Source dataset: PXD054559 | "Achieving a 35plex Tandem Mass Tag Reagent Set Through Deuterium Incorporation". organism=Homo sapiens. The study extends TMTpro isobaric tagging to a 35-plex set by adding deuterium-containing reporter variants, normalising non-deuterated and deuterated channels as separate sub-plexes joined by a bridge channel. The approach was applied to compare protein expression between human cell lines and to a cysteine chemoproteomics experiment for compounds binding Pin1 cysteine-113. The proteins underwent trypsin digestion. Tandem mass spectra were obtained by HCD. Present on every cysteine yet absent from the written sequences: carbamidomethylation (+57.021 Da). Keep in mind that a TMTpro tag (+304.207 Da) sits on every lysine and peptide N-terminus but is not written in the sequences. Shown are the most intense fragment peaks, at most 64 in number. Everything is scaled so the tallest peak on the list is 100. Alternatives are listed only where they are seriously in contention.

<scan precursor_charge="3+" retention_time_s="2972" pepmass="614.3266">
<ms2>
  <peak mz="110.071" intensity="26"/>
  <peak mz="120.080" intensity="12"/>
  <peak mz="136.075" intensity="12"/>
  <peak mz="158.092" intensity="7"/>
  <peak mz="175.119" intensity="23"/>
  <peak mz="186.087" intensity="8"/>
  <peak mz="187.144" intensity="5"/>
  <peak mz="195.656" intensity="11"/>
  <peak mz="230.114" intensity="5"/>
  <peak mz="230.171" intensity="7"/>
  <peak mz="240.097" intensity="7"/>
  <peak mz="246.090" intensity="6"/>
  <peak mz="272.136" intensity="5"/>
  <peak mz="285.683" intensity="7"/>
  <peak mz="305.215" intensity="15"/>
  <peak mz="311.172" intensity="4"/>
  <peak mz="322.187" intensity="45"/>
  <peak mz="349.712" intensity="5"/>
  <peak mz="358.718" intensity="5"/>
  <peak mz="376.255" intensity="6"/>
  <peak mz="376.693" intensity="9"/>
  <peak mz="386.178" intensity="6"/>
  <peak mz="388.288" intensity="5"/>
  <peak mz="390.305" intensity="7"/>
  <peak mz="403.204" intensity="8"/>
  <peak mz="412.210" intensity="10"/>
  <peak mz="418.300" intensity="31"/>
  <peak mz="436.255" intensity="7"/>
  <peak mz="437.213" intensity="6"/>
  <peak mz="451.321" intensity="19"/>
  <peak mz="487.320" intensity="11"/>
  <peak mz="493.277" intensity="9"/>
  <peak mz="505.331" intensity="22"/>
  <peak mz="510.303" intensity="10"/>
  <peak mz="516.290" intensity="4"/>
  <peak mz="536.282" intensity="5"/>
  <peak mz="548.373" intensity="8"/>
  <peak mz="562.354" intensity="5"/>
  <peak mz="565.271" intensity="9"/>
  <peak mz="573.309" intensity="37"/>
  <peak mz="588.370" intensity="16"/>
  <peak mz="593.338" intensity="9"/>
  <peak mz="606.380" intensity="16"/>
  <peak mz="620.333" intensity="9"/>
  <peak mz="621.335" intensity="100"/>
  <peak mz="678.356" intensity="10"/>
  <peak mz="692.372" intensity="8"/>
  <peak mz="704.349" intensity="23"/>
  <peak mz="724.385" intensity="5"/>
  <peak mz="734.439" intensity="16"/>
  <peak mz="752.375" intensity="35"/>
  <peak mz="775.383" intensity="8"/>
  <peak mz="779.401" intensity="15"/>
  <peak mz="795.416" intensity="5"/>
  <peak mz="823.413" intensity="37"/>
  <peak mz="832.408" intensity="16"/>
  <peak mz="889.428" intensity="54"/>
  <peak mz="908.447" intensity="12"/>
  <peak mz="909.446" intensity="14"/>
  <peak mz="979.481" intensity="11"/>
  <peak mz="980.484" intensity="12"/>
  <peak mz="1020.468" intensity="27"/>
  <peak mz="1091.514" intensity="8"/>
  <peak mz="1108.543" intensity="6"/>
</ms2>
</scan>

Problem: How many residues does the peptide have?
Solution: A total of 13 residues.

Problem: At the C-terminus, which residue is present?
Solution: Arginine (R).

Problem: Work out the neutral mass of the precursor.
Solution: 1839.958 Da. Working: subtract the proton mass 1.00728 from the m/z, then multiply by 3.

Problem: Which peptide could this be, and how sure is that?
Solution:
- ISTQQAETLQDFR [very strong, 99%]

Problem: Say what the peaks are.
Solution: 322.187: y2; 418.300: b1; 175.119: y1; 505.331: b2; 588.370: b3-H2O; 734.439: b4; 606.380: b3; 779.401: y6; 305.215: tag ion; 980.484: y8 isotope; 908.447: y7; 120.080: F immonium; 487.320: b2-H2O; 979.481: y8; 678.356: y5; 565.271: y4; 390.305: a1; 158.092: y1-NH3; 437.213: y3
Probably mixed in: MGQMAMGGAMGINNR, 3+, precursor 614.96. Ions: 403.204: y3; 493.277: b2; 516.290: y4; 573.309: y5; 621.335: b3; 704.349: y6; 752.375: b4; 775.383: y7; 823.413: b5; 832.408: y8; 889.428: y9; 1020.468: y10; 1091.514: y11